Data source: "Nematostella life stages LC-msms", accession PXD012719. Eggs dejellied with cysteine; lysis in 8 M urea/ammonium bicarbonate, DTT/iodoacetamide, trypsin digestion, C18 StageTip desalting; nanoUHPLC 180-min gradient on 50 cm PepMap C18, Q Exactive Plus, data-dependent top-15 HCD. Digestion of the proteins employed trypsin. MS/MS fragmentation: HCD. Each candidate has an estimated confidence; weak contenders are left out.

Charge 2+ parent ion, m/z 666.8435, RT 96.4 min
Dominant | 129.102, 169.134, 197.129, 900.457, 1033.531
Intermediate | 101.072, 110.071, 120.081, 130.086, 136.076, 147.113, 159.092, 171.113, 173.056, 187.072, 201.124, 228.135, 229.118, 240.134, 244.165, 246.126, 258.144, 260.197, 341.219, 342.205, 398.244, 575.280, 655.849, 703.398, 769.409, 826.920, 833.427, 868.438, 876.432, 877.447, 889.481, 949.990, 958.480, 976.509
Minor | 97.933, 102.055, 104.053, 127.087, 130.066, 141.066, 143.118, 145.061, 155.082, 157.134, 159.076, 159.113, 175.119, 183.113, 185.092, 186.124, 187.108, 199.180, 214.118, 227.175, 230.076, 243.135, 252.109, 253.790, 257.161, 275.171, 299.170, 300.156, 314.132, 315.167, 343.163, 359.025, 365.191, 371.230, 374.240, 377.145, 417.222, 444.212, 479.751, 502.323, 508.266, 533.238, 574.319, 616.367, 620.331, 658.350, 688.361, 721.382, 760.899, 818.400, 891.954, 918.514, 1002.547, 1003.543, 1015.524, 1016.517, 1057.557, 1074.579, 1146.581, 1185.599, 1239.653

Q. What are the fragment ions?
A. imm. E (102.06); y1-18 (129.10); y1-17 (130.09); y1 (147.11); a2 (159.08); imm. W (159.09); b2 (187.07); int. IGS-18 (240.13); int. IGS (258.14); y2 (260.20); b3 (300.16); int. SNL (315.17); y3-18 (371.23); b5 (444.21); y8-18^2+ (479.75); y4 (502.32); y9-18^2+ (508.27); y5 (616.37); y6 (703.40); y7 (889.48); y8 (976.51); y9-18 (1015.52); y9 (1033.53)

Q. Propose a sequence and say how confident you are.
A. ADIGSWSNLELK - 99%

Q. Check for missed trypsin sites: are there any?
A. No missed cleavages.

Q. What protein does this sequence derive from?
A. Cysteine and histidine-rich domain-containing protein 1 (NEMVEDRAFT_v1g102256, A7S2K5), residues 307 to 318.

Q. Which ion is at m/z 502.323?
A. Ion: y4. m/z: 502.323. Corresponds to the last 4 residues (LELK), charge 1+.

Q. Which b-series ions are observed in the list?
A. b2, b3 and b5.